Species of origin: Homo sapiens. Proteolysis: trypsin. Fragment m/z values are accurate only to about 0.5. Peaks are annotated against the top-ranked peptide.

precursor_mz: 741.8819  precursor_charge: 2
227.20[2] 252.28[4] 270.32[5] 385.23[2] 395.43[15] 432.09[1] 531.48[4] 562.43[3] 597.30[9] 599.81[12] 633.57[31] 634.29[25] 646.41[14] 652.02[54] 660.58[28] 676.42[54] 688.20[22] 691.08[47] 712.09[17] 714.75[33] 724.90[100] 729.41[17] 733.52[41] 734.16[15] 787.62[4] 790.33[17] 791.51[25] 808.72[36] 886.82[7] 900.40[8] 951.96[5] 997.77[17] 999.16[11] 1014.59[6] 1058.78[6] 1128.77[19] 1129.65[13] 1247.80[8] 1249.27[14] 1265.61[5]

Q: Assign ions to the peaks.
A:
m/z 385.23: b3+
m/z 531.48: b4-NH3+
m/z 597.30: y5+
m/z 633.57: b10++
m/z 676.42: b5+
m/z 1014.59: b8+
m/z 1128.77: b9+
m/z 1129.65: b9+ isotope
m/z 1247.80: b10-H2O+
m/z 1265.61: b10+

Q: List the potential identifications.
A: NNRYQPLQNHAK
Assignment confidence: 99%

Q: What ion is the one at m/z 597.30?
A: m/z 597.30 represents y5+, namely the last 5 residues (QNHAK), charge 1+.

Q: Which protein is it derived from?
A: LINE-1 retrotransposable element ORF1 protein (L1RE1, Q9UN81), residues 326 to 337.

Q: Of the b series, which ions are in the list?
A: b3, b5, b8, b9 and b10.